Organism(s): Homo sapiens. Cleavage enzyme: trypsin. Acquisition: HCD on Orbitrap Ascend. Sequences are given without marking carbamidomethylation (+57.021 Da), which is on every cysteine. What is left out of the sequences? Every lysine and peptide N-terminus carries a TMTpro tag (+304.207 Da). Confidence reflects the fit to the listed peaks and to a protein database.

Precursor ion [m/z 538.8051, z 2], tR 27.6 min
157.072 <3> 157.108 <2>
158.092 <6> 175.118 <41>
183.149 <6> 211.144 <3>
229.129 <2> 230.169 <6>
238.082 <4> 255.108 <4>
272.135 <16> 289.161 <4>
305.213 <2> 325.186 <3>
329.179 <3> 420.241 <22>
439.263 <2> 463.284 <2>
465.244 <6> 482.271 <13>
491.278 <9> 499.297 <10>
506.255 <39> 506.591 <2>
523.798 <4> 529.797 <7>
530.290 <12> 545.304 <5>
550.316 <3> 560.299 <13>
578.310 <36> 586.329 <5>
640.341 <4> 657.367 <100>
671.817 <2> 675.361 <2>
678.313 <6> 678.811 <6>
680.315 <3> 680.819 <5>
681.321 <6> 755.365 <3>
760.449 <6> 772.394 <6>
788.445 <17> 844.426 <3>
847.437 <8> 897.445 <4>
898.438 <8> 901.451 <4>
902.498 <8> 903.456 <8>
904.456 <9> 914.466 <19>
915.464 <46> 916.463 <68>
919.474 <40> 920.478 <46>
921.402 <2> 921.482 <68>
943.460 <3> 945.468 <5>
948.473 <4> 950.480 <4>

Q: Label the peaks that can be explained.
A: y1 +R (175.12) | y2 +N (289.16) | y4 +PI (499.30) | y5 +S (586.33) | y6 +A (657.37) | b1 +D (420.24) | b2 +A (491.28) | b3 +S (578.31) | b4 +P (675.36) | b5 +I (788.45) | y1-18 (157.11) | y1-17 (158.09) | y2-17 (272.14) | y4-17 (482.27) | y6-17 (640.34) | b3-18 (560.30) | a2 (463.28) | a3 (550.32) | a5 (760.45) | prec-18^2 (529.80) | prec-17^2 (530.29) | internal-PI-28 (183.15) | internal-PI (211.14) | internal-PIN (325.19) | intact tag (305.21)

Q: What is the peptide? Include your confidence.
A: DASPINR - 0.99

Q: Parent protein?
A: Serine/threonine-protein kinase PRP4 homolog (PRP4K, Q13523), residues 429 to 435.

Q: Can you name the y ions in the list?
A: y1, y2, y4, y5 and y6.

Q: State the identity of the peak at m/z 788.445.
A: That's b5 at m/z 788.445, in other words the first 5 residues (DASPI), charge 1+.